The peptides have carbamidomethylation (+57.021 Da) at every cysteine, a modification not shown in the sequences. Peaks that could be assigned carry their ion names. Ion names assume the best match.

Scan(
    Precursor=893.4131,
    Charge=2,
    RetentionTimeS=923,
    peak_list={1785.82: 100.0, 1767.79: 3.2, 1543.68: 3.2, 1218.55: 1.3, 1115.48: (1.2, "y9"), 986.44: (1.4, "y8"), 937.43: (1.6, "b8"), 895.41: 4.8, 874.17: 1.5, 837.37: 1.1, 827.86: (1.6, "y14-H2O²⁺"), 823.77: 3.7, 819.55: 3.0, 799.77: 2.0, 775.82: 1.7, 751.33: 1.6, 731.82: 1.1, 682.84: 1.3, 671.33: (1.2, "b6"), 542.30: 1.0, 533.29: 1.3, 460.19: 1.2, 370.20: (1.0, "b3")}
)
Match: LQQEATEHVTESEER
How sure: 90%
Alternatives: none
Monoisotopic mass: 1784.8177 Da | Error: -3.4 ppm | Source protein: EMILIN-1 (Emilin1, Q99K41)

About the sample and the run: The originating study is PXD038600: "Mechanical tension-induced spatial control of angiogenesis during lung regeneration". Organism: Mus musculus. Sample details: strain: C57BL/6; material: lung; extract: extracellular matrix. The sample was digested using trypsin. Instrument used: Q Exactive HF.